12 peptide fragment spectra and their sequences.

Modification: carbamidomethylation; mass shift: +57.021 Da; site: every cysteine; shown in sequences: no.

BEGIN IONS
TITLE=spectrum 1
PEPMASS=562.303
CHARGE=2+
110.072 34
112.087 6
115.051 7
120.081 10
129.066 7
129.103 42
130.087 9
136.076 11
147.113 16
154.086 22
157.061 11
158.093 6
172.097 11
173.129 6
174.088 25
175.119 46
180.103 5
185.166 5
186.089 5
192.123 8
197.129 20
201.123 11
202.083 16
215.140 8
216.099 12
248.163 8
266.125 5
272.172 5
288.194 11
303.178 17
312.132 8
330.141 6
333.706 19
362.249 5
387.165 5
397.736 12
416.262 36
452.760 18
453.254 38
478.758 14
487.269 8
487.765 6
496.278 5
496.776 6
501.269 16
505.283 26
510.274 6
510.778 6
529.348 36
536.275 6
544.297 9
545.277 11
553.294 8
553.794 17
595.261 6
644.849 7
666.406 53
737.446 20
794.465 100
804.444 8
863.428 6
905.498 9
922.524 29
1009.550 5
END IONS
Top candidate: NSQGAHLLQR (99%)
Formula: C46H78N18O15 | Theoretical neutral mass: 1122.5894 Da | Observed mass: 1122.591 Da
Ions assigned: imm H (110.072), imm R-NH3 (112.087), internal-GA (129.066), y1-NH3 (158.093), a2 (174.088), y1 (175.119), internal-QG (186.089), b2 (202.083), internal-SQ (216.099), internal-GAH (266.125), y2 (303.178), b3-H2O (312.132), b3 (330.141), y5²⁺ (333.706), b4 (387.165), y7²⁺ (397.736), y3 (416.262), y8-NH3²⁺ (453.254), y9-H2O²⁺ (496.278), y9-H2O²⁺ 13C (496.776), y9²⁺ (505.283), y4 (529.348), parent-H2O²⁺ (553.294), parent-NH3²⁺ (553.794), b6 (595.261), y5 (666.406), y6 (737.446), y7 (794.465), y8-NH3 (905.498), y8 (922.524), y9 (1009.550)

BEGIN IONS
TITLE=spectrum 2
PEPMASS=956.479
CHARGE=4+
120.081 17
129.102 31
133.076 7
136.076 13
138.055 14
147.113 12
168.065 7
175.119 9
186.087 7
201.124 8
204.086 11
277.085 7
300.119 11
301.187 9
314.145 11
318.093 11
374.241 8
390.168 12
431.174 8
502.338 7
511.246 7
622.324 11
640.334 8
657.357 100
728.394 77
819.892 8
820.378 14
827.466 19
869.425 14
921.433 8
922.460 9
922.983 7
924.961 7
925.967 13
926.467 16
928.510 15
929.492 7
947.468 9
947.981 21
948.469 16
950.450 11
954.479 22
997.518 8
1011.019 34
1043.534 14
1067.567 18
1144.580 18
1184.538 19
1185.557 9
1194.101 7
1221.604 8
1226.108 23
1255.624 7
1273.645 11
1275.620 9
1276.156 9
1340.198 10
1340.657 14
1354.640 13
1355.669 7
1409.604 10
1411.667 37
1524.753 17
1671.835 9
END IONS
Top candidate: GQQLVM(+15.99)M(+15.99)PNKHNVEVLGILSDDVETDTVAPGENLK (99%)
Formula: C162H268N44O58S2 | Theoretical neutral mass: 3821.8816 Da | Observed mass: 3821.887 Da
Ions assigned: y1-H2O (129.102), y1 (147.113), b2 (186.087), internal-LS (201.124), b3 (314.145), internal-SDD (318.093), y3 (374.241), y6-NH3 (640.334), y6 (657.357), y7 (728.394), b14²⁺ (819.892), b7 (820.378), y8 (827.466), b15²⁺ (869.425), b16²⁺ (925.967), b16²⁺ 13C (926.467), y9 (928.510), b17²⁺ (954.479), b18²⁺ (1011.019), y10 (1043.534), b19²⁺ (1067.567), y11 (1144.580), b22²⁺ (1226.108), y12-H2O (1255.624), y12 (1273.645), y13-NH3 (1355.669)

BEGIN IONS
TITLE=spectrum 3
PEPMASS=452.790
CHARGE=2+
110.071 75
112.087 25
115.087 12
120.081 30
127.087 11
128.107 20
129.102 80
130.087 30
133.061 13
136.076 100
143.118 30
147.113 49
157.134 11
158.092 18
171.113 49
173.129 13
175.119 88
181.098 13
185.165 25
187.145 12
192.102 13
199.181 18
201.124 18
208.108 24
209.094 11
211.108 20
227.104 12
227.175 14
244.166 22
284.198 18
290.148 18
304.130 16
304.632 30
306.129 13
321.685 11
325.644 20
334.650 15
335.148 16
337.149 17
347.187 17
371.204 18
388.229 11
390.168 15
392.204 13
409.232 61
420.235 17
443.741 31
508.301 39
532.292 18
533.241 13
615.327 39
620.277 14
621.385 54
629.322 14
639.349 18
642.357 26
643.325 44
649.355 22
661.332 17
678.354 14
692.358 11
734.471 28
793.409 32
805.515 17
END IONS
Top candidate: VAILVPHR (99%)
Formula: C42H73N13O9 | Theoretical neutral mass: 903.5654 Da | Observed mass: 903.565 Da
Ions assigned: imm H (110.071), imm R-NH3 (112.087), a2 (143.118), y1-NH3 (158.092), b2 (171.113), y1 (175.119), b3 (284.198), y3-NH3 (392.204), y3 (409.232), y4 (508.301), y5 (621.385), y6 (734.471), y7 (805.515)

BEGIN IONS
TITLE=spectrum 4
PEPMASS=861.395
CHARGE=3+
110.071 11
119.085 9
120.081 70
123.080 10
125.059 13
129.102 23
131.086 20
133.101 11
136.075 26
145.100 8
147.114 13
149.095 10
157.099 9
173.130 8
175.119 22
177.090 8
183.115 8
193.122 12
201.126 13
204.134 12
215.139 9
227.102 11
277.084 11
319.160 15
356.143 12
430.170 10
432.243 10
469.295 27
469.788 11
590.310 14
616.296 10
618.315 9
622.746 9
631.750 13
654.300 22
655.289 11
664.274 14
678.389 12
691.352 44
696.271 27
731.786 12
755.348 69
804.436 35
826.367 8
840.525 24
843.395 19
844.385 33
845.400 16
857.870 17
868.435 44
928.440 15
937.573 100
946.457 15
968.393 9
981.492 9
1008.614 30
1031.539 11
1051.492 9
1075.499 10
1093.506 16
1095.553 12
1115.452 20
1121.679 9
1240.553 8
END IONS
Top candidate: FPEELTQTFM(+15.99)SCNLITGM(+15.99)FQR (99%)
Formula: C112H172N28O36S3 | Theoretical neutral mass: 2581.1651 Da | Observed mass: 2581.163 Da
Ions assigned: imm F (120.081), y1 (175.119), internal-PEE (356.143), b5 (616.296), y5 (654.300), y6-CH4SO (691.352), y6 (755.348), y7-CH4SO (804.436), b7 (845.400), y7 (868.435), b8-H2O (928.440), b8 (946.457), b9-H2O (1075.499), b9 (1093.506), y9 (1095.553), b10 (1240.553)

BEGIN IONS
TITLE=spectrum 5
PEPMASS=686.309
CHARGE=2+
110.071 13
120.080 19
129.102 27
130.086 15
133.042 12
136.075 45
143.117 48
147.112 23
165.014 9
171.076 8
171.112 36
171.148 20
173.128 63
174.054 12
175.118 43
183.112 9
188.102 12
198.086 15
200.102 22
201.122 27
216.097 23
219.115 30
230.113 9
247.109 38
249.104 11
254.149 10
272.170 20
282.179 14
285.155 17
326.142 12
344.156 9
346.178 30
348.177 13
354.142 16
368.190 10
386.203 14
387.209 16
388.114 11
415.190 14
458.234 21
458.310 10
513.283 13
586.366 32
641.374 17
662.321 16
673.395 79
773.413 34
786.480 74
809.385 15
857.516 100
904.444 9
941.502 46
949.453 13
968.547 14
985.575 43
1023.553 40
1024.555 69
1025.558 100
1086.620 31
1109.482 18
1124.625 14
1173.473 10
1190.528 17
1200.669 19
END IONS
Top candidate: VVCGM(+15.99)FGFPGER (90%)
Formula: C60H90N16O17S2 | Theoretical neutral mass: 1370.6111 Da | Observed mass: 1370.603 Da
Ions assigned: imm F (120.080), imm C(cam) (133.042), a2 (171.148), y1 (175.118), y3-NH3 (344.156), y4 (458.234), y6 (662.321), y7 (809.385), y10-CH4SO (1109.482), y10 (1173.473)

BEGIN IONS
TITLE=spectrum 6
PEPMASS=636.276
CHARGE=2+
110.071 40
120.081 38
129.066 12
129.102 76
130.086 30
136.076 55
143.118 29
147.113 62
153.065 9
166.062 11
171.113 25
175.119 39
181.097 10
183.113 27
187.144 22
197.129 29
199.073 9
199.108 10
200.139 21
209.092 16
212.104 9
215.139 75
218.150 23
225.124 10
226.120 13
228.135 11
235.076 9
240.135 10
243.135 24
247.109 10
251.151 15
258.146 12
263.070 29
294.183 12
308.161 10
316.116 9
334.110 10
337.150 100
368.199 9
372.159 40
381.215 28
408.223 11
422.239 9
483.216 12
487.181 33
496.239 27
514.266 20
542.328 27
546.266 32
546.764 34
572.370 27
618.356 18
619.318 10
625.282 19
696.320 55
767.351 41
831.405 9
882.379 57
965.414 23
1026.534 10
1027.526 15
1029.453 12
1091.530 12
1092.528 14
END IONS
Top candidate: EIM(+15.99)DAAEDYAK (99%)
Formula: C53H82N12O22S | Theoretical neutral mass: 1270.5387 Da | Observed mass: 1270.537 Da
Ions assigned: y1-H2O (129.102), y1-NH3 (130.086), imm Y (136.076), y1 (147.113), y2-H2O (200.139), a2 (215.139), y2 (218.150), b2-H2O (225.124), b2 (243.135), internal-AED (316.116), b3-H2O (372.159), y3 (381.215), b4-H2O (487.181), y4 (496.239), y5 (625.282), y6 (696.320), y7 (767.351), y8 (882.379), y9-CH4SO (965.414)

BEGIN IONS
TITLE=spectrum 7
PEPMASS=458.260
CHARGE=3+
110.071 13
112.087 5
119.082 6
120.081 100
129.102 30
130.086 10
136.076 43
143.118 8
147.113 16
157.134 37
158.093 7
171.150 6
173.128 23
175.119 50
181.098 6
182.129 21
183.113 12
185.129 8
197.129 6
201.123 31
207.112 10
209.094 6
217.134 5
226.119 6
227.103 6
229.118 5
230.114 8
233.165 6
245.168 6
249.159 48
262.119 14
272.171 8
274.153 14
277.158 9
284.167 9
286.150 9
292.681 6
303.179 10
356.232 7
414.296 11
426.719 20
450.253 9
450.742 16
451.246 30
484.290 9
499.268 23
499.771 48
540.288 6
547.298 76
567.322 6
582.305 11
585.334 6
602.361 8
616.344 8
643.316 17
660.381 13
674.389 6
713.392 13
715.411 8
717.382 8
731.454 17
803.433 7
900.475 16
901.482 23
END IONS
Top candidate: KGGIQTQLPFQR (99%)
Formula: C61H101N19O17 | Theoretical neutral mass: 1371.7623 Da | Observed mass: 1371.758 Da
Ions assigned: imm R-NH3 (112.087), imm F (120.081), y1-NH3 (158.093), y1 (175.119), b3-NH3 (226.119), y4²⁺ (274.153), b6-H2O²⁺ (284.167), y2-NH3 (286.150), y2 (303.179), b4 (356.232), y3 (450.253), b5 (484.290), y4 (547.298), b6-H2O (567.322), b6 (585.334), y5 (660.381), b7 (713.392)

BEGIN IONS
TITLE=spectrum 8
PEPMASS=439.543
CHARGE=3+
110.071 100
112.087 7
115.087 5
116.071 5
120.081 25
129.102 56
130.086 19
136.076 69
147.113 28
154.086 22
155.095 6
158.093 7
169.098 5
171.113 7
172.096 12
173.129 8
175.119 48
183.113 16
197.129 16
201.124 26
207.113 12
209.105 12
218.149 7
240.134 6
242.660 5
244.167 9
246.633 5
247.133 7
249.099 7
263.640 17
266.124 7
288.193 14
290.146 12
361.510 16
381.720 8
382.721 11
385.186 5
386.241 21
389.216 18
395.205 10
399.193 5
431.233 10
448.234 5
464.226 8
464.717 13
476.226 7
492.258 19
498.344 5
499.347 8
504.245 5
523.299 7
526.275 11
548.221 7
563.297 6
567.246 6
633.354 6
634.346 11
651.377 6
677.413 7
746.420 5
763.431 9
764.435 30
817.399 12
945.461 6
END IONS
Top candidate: YAHQSGFHVDR (99%)
Formula: C58H81N19O17 | Theoretical neutral mass: 1315.6058 Da | Observed mass: 1315.607 Da
Ions assigned: imm H (110.071), imm R-NH3 (112.087), imm F (120.081), imm Y (136.076), y1-NH3 (158.093), y1 (175.119), a2 (207.113), y4²⁺ (263.640), y2 (290.146), y9³⁺ (361.510), y3 (389.216), y8-H2O²⁺ (464.226), y8-NH3²⁺ (464.717), y4 (526.275), y7 (817.399), y8 (945.461)

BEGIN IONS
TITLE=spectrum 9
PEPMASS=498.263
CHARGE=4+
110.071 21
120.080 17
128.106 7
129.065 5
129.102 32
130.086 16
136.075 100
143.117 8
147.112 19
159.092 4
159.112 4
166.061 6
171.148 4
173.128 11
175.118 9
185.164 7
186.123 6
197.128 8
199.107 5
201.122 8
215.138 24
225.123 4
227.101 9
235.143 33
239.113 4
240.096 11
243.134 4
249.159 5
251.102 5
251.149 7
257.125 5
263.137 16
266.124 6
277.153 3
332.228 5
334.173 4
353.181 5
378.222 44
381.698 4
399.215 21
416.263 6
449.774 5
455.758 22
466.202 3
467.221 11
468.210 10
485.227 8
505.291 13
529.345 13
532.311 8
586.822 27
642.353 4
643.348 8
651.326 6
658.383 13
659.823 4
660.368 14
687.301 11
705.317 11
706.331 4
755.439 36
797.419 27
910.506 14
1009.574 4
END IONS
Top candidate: QQLDYGIYVIHQAEGKK (99%)
Formula: C90H140N24O27 | Theoretical neutral mass: 1989.0320 Da | Observed mass: 1989.023 Da
Ions assigned: imm H (110.071), y1-H2O (129.102), y1-NH3 (130.086), imm Y (136.075), y1 (147.112), internal-GK (186.123), internal-YV-CO (235.143), b2-H2O (239.113), b2-NH3 (240.096), internal-IY-CO (249.159), internal-IH (251.149), b2 (257.125), internal-YV (263.137), internal-HQ (266.124), internal-IY (277.153), y3 (332.228), internal-YGI (334.173), b3-NH3 (353.181), y7²⁺ (399.215), y8²⁺ (455.758), internal-HQAE (466.202), b4-H2O (467.221), b4-NH3 (468.210), b4 (485.227), y9²⁺ (505.291), y5 (532.311), y10²⁺ (586.822), y6-H2O (642.353), y6 (660.368), b6-H2O (687.301), b6 (705.317), y7 (797.419), y8 (910.506), y9 (1009.574)

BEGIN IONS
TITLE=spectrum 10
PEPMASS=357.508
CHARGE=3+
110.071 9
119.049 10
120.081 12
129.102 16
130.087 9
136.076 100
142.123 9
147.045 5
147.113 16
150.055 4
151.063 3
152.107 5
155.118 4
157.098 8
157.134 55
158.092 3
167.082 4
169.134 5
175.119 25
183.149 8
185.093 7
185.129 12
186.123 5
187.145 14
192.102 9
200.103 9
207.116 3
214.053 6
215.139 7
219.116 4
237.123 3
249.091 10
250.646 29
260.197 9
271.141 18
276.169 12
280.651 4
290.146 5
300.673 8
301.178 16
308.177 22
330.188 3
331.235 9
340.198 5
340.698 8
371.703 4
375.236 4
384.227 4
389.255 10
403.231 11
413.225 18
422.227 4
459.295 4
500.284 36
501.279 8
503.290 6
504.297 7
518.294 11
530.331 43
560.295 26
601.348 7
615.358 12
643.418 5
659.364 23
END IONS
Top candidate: YTM(+15.99)VFHTR (99%)
Formula: C48H71N13O13S | Theoretical neutral mass: 1069.5015 Da | Observed mass: 1069.502 Da
Ions assigned: imm H (110.071), imm F (120.081), imm Y (136.076), y1-NH3 (158.092), y1 (175.119), y3²⁺ (207.116), a2 (237.123), y2 (276.169), y4²⁺ (280.651), y5²⁺ (330.188), y3 (413.225), y4 (560.295), y5 (659.364)

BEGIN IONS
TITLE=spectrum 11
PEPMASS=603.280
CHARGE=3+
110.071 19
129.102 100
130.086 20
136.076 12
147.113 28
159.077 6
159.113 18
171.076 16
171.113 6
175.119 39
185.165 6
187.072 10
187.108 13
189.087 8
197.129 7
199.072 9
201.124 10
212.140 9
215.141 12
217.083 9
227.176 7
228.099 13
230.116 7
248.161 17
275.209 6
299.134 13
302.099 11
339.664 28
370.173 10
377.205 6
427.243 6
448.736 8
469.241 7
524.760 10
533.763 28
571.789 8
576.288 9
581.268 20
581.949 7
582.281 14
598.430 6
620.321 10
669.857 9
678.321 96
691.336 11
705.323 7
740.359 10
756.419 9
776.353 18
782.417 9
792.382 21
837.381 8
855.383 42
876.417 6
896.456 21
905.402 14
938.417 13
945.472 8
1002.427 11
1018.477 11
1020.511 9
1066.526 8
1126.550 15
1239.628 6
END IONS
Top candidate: ELRPEDDM(+15.99)KPGSFDR (90%)
Formula: C75H118N22O28S | Theoretical neutral mass: 1806.8207 Da | Observed mass: 1806.818 Da
Ions assigned: y1 (175.119), a2 (215.141), y6²⁺ (339.664), y5 (581.268), parent-CH4SO³⁺ (581.949), y6 (678.321), b6 (740.359), b7-H2O (837.381), b7 (855.383), b8-CH4SO (938.417), b8 (1002.427)

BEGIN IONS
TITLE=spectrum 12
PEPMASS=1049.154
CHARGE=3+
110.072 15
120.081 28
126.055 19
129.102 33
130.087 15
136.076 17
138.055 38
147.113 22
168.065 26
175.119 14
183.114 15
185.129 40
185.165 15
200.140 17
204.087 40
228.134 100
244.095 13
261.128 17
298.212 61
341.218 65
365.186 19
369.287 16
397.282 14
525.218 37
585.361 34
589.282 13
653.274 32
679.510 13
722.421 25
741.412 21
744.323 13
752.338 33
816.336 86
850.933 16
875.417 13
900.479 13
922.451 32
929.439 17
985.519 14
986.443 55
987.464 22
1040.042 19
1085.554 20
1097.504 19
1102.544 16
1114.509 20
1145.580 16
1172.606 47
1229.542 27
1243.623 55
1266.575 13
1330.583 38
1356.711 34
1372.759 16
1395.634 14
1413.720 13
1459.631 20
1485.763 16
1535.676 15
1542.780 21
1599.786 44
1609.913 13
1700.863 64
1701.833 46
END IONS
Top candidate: LNLLDDGTLM(+15.99)IQNTQETDQGIYQCM(+15.99)AK (99%)
Formula: C130H213N35O49S3 | Theoretical neutral mass: 3144.4414 Da | Observed mass: 3144.440 Da
Ions assigned: y1-H2O (129.102), y1-NH3 (130.087), imm Y (136.076), y1 (147.113), a2 (200.140), b2 (228.134), b3 (341.218), y3 (365.186), y4 (525.218), y5-CH4SO (589.282), y5 (653.274), y6-CH4SO (752.338), y6 (816.336), y8-CH4SO (922.451), y7 (929.439), y8 (986.443), b10 (1102.544), y9 (1114.509), y10 (1229.542), y11-CH4SO (1266.575), y11 (1330.583), y12-CH4SO (1395.634), y12 (1459.631)

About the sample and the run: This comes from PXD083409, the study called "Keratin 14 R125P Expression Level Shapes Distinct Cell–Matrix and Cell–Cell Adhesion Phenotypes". The material is from Homo sapiens. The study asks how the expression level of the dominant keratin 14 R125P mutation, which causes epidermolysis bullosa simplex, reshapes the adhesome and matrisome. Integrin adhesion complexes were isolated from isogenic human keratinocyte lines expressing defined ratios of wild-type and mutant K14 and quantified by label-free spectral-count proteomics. Sample details: material: integrin adhesion complexes from keratinocytes; time: 72 h culture; extract: DTBP-crosslinked integrin adhesion complex isolation, in-gel trypsin digestion. Digestion of the proteins employed trypsin. The instrument used was Q Exactive HF.